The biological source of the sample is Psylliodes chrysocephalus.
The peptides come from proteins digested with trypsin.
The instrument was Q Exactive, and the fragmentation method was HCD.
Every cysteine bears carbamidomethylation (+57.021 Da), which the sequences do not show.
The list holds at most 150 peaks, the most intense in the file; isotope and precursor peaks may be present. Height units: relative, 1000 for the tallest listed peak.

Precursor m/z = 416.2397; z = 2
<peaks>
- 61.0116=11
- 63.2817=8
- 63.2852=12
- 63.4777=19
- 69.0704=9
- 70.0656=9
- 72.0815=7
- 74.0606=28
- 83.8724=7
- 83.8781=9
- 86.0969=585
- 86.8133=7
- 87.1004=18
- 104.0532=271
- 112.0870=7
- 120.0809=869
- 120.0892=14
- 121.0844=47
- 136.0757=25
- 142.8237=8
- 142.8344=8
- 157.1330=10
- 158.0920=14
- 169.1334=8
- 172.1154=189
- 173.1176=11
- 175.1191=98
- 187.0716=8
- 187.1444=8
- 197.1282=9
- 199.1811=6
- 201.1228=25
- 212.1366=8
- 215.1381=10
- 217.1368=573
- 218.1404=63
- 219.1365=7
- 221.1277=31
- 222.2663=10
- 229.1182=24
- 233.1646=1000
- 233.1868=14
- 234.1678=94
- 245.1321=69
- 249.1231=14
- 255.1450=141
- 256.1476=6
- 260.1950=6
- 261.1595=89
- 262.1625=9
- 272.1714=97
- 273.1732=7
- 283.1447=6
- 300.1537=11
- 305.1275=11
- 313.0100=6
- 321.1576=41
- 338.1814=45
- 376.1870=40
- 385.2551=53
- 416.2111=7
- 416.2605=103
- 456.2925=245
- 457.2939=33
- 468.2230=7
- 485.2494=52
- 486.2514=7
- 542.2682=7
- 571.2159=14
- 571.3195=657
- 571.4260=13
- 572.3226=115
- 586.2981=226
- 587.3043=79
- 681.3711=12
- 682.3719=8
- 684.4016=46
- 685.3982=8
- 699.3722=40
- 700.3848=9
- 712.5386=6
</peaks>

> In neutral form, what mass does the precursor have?
The expression (m/z − 1.00728) × 2 evaluates to 830.465 Da.

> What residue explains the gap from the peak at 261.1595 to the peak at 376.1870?
Taking the difference yields 115.0275, in agreement with aspartate (D), residue mass 115.0269.

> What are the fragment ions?
233.16 a2, 120.08 imm F, 571.32 y5, 86.10 imm L/I, 456.29 y4, 255.15 y2-NH3, 572.32 y5 M+1, 175.12 y1, 272.17 y2, 234.17 a2 M+1, 261.16 b2, 385.26 y3, 121.08 imm F M+1, 684.40 y6, 376.19 b3, 457.29 y4 M+1, 201.12 int ID-CO, 229.12 int ID, 87.10 imm L/I M+1, 158.09 y1-NH3, 300.15 int IDA, 262.16 b2 M+1, 70.07 imm P, 187.07 int DA, 112.09 imm R-NH3, 273.17 y2 M+1, 256.15 y2-NH3 M+1

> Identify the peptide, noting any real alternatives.
FIDAIPR
Est. probability: 0.99

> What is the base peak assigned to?
Assignment for m/z 233.1646: a2, i.e. the first 2 residues (FI), charge 1+, minus CO.

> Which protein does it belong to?
Luciferin 4-monooxygenase (PSYICH_LOCUS7509, A0A9P0CUF8), residues 576 to 582.

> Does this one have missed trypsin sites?
There are none.